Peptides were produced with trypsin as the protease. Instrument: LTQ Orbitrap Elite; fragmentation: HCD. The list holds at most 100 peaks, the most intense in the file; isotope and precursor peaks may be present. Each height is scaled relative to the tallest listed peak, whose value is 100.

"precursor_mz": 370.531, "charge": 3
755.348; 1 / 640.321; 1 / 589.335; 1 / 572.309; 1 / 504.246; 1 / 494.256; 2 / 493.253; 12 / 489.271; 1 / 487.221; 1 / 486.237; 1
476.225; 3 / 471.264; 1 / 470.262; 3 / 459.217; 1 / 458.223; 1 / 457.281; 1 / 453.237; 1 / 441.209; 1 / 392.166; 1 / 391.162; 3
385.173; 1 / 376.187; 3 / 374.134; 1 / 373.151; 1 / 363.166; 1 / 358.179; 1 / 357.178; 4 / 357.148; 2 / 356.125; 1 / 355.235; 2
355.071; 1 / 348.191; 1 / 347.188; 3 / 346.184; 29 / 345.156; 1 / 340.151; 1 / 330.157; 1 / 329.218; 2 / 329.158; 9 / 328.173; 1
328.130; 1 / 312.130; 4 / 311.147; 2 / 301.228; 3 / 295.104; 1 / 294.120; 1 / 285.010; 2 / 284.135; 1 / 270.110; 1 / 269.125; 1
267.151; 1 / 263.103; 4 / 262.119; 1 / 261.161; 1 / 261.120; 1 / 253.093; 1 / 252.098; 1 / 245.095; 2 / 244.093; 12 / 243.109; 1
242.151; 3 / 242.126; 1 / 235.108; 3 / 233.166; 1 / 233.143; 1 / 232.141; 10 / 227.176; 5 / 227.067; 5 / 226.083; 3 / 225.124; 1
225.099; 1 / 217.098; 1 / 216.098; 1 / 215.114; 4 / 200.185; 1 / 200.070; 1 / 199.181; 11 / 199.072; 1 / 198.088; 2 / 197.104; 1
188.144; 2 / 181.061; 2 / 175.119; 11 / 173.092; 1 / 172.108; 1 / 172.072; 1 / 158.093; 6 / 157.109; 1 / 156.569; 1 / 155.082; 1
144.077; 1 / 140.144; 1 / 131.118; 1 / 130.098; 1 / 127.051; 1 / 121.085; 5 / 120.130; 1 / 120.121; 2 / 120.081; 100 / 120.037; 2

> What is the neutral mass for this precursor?
1108.571 Da, obtained as 3 × (m/z − 1.00728).

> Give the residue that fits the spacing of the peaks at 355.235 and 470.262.
The spacing comes out at 115.027. That corresponds to aspartate (D), residue mass 115.027.

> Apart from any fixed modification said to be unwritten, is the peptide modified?
None to report.

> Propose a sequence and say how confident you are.
LLQDFFNGR
Conf.: 99%

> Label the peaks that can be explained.
* 120.08 = imm F
* 121.09 = imm F 13C
* 144.08 = NG-CO internal
* 157.11 = y1-H2O
* 158.09 = y1-NH3
* 172.07 = NG internal
* 175.12 = y1
* 199.18 = a2
* 200.19 = a2 13C
* 215.11 = y2-NH3
* 216.10 = QD-CO internal
* 227.18 = b2
* 232.14 = y2
* 233.14 = y2 13C
* 235.11 = DF-CO internal
* 242.15 = LQ internal
* 244.09 = QD internal
* 245.10 = QD internal 13C
* 262.12 = FN internal
* 263.10 = DF internal
* 328.17 = y3-H2O
* 329.16 = y3-NH3
* 346.18 = y3
* 347.19 = y3 13C
* 348.19 = y3 13C2
* 355.24 = b3
* 357.18 = LQD internal
* 358.18 = LQD internal 13C
* 391.16 = QDF internal
* 392.17 = QDF internal 13C
* 453.24 = b4-NH3
* 470.26 = b4
* 471.26 = b4 13C
* 476.23 = y4-NH3
* 493.25 = y4
* 494.26 = y4 13C
* 504.25 = LQDF internal
* 640.32 = y5
* 755.35 = y6

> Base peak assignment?
m/z 120.081 represents imm F, namely the immonium ion of phenylalanine.

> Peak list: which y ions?
y1, y2, y3, y4, y5 and y6.

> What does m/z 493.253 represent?
That peak, m/z 493.253, is y4: the last 4 residues (FNGR), charge 1+.